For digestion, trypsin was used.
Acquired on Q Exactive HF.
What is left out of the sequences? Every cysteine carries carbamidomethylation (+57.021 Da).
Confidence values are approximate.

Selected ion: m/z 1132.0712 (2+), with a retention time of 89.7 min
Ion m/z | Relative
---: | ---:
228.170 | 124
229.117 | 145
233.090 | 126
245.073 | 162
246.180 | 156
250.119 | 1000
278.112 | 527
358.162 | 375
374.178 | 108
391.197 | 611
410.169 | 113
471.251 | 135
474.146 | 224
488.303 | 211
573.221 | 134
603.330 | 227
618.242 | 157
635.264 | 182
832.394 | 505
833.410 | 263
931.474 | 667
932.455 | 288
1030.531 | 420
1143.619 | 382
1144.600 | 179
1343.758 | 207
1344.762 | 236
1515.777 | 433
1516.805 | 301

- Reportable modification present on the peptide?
  Modifications to report: none.

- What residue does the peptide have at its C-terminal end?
  K (lysine).

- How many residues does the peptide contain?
  20 residues long.

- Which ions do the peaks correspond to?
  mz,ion
246.18,y_2
488.30,y_4
603.33,y_5
832.39,y_7
931.47,y_8
1030.53,y_9
1143.62,y_10
1343.76,y_12
1515.78,y_14
278.11,b_2
391.20,b_3
635.26,b_5
228.17,y_2-18
618.24,b_5-17
250.12,a_2
229.12,int(LD)
245.07,int(DE)
474.15,int(NDDE)
1344.76,y_12 13C

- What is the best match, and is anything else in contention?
  * NYLDELGDSLLVVNDDEIVK | 99%

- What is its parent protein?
  DhaL domain-containing protein (SPD_0403, A0A0H2ZQS9, Streptococcus pneumoniae), residues 268 to 287.